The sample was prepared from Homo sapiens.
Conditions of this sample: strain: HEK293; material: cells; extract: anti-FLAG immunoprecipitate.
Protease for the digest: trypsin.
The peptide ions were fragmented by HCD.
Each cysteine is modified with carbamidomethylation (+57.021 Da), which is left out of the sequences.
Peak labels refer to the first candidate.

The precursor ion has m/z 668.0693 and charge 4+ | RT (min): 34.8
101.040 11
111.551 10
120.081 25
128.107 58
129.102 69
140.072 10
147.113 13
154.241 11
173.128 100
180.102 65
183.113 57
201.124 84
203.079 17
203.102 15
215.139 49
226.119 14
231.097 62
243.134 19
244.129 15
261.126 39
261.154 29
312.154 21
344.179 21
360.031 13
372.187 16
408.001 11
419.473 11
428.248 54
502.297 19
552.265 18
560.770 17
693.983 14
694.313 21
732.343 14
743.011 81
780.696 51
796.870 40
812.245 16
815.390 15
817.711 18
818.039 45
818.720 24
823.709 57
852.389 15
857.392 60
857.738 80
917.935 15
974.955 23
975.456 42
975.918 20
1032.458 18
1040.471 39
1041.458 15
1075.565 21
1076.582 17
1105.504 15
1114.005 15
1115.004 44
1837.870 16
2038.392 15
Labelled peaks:
mz,ion
173.128,a2
201.124,b2
743.011,y18^3
129.102,y1-H2O
231.097,int(TE)
857.392,y21^3
183.113,b2-H2O
823.709,y20^3
780.696,y19^3
215.139,int(EL-CO)
975.456,y8-NH3
1040.471,y17^2
261.154,y2
120.081,imm F
974.955,y16^2
312.154,b3-H2O
344.179,int(TEL)
694.313,y17^3 13C
502.297,y4
243.134,int(EL)
552.265,y9-NH3^2
560.770,y9^2
372.187,y3-NH3
244.129,y2-NH3
1105.504,y18-NH3^2
1114.005,y18^2
203.102,int(TE-CO)
693.983,y17^3
147.113,y1
Candidate: VTELFMDNKNELDQCKSDLQNK (prob. 0.90)
Modified residues: only the fixed ones; Molecular formula: C111H181N31O41S2; Theoretical neutral mass: 2668.2473 Da; Bond coverage: 10 of 21; Protein's organism: Homo sapiens; Observed mass: 2668.248 Da; Order taken from the database: D7-D13, Q14-D18, L19-Q20